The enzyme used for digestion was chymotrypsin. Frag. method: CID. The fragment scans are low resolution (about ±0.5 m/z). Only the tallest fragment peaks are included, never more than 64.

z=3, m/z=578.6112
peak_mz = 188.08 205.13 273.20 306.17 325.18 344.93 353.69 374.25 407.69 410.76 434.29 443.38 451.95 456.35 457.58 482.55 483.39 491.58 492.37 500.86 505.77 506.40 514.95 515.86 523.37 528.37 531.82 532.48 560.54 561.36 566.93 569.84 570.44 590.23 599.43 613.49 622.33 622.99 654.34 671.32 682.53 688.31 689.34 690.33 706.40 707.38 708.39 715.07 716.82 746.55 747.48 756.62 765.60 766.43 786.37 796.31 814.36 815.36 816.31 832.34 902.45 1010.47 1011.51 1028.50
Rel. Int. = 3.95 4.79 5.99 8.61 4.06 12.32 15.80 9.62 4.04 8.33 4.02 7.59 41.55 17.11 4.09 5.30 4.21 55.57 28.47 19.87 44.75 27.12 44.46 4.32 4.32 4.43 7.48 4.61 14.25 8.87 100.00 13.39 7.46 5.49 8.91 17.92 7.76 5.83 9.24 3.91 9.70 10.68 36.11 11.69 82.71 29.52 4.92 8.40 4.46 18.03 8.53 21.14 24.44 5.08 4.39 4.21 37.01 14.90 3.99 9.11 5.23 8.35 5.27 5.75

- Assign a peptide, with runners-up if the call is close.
  EIKEGDC(+57.02)PVQSGKTW
Match probability: 0.99
Also possible: none

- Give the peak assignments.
  y1 205.13; y2 306.17; y3 434.29; y4 491.58; y6 706.40; y6(2+) 353.69; y8 902.45; y8(2+) 451.95; y9(2+) 531.82; y12(2+) 682.53; y13(2+) 746.55; b7 832.34; b9 1028.50; b9(2+) 514.95; b11(2+) 622.33; b13(2+) 715.07; b14(2+) 765.60; y6-H2O 688.31; y6-NH3 689.34; b6-H2O 654.34; b7-H2O 814.36; b8-H2O(2+) 456.35; b9-H2O 1010.47; b9-H2O(2+) 505.77; b10-H2O(2+) 569.84; b11-H2O(2+) 613.49; b14-H2O(2+) 756.62; y6-NH3+i 690.33; y6+i 707.38; b7-H2O+i 815.36; b9-H2O+i 1011.51

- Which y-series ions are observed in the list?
  y1, y2, y3, y4, y6, y8, y9, y12 and y13.

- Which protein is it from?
  Kininogen-1 (KNG1, P01042), residues 77 to 91.

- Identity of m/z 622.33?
  m/z 622.33, ion b11(2+), the first 11 residues (EIKEGDCPVQS), charge 2+.